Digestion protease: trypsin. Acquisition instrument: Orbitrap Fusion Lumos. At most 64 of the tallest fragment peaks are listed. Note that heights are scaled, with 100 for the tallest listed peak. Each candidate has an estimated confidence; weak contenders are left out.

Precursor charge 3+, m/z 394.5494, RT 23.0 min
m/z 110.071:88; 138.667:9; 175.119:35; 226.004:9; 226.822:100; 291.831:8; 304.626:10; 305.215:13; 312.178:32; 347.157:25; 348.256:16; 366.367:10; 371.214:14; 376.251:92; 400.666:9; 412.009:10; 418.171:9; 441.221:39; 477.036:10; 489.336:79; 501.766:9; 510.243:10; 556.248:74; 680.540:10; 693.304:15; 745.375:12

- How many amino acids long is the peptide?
  The peptide is 7 residues long.

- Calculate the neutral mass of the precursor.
  First m/z − 1.00728, then × 3: 1180.626 Da.

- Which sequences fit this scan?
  {"(+304.21)-ALHN(+0.98)EHR": 0.99}

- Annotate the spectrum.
  110.071 [immonium H] | 175.119 [y1] | 305.215 [intact tag] | 312.178 [y2] | 347.157 [y5(2+)] | 348.256 [a1] | 371.214 [b4(2+)] | 376.251 [b1] | 441.221 [y3] | 489.336 [b2] | 556.248 [y4] | 693.304 [y5]